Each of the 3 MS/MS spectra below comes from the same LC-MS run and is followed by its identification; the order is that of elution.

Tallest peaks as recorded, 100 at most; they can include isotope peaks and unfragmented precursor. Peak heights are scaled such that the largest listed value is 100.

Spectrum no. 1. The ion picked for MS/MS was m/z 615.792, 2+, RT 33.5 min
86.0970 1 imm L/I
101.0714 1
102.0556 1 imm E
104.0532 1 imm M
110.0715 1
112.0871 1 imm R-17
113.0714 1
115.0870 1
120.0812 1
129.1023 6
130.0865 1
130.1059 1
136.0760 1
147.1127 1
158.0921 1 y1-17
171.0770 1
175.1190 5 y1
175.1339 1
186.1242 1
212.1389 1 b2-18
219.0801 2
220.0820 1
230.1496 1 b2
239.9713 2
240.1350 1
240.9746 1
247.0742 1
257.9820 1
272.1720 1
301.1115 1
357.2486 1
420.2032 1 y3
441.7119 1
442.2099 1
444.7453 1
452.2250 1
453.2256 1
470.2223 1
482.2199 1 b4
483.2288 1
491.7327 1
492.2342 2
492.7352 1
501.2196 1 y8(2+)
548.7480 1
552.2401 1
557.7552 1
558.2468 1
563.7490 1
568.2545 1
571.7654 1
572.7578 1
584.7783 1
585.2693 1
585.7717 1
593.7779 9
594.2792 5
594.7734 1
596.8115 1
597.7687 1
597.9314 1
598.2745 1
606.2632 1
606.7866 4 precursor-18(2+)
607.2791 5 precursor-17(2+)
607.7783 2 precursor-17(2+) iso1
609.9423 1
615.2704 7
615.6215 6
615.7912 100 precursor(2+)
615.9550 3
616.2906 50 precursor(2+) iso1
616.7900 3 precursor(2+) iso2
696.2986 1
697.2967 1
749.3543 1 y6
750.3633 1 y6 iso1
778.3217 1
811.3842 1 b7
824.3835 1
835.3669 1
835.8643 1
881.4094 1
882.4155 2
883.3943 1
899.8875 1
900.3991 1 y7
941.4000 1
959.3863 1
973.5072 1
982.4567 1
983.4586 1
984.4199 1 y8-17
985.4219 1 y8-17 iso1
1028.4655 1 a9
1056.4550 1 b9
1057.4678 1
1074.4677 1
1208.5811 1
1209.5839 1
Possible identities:
#1 TKTEISEMNR plus a sodium ion in place of a proton (+21.982 Da), site not determined | probable

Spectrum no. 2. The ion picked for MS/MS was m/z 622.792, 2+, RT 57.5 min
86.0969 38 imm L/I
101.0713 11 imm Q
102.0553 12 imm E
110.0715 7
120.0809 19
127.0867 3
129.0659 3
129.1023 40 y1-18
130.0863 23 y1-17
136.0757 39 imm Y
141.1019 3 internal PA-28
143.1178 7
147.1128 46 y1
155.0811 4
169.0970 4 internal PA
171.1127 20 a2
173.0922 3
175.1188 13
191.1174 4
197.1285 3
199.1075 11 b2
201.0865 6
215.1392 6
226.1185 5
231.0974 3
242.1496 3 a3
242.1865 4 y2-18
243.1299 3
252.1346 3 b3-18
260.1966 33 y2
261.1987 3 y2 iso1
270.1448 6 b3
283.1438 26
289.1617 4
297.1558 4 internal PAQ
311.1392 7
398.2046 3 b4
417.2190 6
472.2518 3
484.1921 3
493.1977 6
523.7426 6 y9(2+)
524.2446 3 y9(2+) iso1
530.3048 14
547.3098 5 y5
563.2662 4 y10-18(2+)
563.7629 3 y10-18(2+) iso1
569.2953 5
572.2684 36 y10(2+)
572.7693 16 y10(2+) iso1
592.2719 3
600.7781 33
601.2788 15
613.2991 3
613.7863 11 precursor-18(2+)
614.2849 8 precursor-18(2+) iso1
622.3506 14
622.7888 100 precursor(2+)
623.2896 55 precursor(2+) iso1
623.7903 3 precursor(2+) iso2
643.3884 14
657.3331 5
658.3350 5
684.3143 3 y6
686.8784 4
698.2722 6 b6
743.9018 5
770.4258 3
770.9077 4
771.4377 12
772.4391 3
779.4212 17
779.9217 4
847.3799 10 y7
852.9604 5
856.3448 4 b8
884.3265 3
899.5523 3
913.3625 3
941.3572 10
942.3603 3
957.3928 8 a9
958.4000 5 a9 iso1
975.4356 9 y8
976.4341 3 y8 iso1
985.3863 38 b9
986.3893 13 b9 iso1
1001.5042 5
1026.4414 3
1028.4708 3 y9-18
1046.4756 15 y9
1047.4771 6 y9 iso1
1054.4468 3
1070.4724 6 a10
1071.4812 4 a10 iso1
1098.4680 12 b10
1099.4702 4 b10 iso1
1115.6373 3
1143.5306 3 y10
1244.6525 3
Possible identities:
#1 TPAQYDASELK and a sodium ion in place of a proton (+21.982 Da), position not fixed by the fragments | probable

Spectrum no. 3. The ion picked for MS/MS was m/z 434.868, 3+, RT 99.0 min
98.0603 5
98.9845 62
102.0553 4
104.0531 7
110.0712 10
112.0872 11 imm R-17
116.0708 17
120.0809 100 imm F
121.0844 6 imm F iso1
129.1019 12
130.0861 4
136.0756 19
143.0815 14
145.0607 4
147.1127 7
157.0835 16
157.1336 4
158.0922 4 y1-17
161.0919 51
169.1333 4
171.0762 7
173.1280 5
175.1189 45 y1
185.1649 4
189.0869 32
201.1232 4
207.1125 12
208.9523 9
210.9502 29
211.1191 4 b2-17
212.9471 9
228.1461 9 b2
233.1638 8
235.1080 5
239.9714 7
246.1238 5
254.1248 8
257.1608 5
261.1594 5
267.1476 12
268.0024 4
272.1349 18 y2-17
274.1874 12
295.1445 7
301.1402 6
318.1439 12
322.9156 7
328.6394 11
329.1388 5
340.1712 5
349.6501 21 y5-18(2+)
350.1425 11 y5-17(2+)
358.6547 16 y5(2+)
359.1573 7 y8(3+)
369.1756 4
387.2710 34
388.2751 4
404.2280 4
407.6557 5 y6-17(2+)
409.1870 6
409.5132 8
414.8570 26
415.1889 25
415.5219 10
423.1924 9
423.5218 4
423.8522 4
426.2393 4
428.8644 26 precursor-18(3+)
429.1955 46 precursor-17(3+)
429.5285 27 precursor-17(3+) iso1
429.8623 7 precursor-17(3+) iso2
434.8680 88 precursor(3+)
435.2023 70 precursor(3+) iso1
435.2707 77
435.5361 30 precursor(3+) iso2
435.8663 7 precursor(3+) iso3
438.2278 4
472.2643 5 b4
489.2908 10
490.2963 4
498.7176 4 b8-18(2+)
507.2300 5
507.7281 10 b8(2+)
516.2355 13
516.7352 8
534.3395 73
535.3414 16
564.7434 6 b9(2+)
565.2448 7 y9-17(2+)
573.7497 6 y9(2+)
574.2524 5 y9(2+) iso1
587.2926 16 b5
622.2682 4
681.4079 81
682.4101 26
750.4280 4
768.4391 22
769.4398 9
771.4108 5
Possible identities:
#1 RAPFDLFENR and a calcium ion in place of two protons (+37.947 Da), position not fixed by the fragments | probable

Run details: The study covers Homo sapiens and Mus musculus. The enzyme used for digestion was trypsin. Instrument of acquisition: Q Exactive.